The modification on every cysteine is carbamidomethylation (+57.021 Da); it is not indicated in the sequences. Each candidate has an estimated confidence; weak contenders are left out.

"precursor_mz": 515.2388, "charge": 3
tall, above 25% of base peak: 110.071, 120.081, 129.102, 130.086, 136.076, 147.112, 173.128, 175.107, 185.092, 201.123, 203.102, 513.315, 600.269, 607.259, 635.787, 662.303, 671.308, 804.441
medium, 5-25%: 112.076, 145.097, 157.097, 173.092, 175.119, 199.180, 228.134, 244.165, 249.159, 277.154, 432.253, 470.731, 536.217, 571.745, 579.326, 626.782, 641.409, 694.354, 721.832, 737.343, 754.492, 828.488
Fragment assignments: 147.112 -> y1+ +K, 600.269 -> y12++, 635.787 -> y13++ +A, 671.308 -> y14++ +A, 721.832 -> y15++ +T, 203.102 -> b2+ +TT, 129.102 -> y1-H2O+, 130.086 -> y1-NH3+, 277.154 -> y2-NH3+, 626.782 -> y13-H2O++, 662.303 -> y14-H2O++, 185.092 -> b2-H2O+, 175.107 -> a2+, 145.097 -> internal TA-CO, 173.092 -> internal TA, 120.081 -> immonium F
Peptide: TTAASGDLAQAPGAFK with a calcium ion in place of two protons (+37.947 Da); the site is not settled (40%)
Neutral mass: 1542.695 Da

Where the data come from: Species of origin: Mus musculus. Recorded for this sample: material: whole brain; genotype: microglia-specific Grb2 knockout (Cx3cr1-Cre Grb2 fl/fl); health: hydrocephalus. Protease used: trypsin. Fragmentation by HCD; spectra measured on Q Exactive Plus.